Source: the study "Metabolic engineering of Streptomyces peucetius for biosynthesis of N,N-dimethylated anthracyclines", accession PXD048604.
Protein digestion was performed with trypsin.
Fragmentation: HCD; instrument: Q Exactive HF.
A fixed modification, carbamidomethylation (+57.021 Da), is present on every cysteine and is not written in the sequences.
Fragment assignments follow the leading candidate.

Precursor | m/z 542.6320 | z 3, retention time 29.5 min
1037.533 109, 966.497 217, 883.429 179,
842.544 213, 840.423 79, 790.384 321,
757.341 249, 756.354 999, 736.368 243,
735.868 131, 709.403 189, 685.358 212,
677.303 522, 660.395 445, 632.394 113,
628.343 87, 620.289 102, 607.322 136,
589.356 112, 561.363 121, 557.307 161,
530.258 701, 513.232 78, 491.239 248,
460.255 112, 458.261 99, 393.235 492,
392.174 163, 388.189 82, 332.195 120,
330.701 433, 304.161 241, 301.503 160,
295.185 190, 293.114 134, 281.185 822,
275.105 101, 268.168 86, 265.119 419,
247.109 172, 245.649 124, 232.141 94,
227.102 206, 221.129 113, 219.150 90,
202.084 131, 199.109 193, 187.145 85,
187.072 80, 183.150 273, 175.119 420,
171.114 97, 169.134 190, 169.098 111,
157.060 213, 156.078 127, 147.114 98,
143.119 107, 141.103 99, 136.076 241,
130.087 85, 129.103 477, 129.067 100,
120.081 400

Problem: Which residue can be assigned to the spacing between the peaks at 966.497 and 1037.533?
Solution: Subtraction gives 71.036, which matches the residue mass of alanine (A) (71.037).

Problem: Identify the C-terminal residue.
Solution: R = arginine.

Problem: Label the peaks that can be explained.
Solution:
y6	756.354
y4	530.258
b3	393.235
b6	660.395
b6++	330.701
y1	175.119
b2-NH3++	120.081
y2	304.161
y8	966.497
b5++	295.185
b4++	245.649
a5	561.363
b5	589.356
y9	1037.533
internal-PVA	268.168
y4-NH3	513.232

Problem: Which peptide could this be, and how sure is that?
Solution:
  RVHPVAPLPEPEER: very high, 99%

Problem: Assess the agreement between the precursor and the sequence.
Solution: +3.5 ppm, based on a calculated m/z of 542.6301.

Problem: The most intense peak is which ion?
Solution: The ion y6 gives the peak at m/z 756.354; it corresponds to the last 6 residues (PEPEER), charge 1+.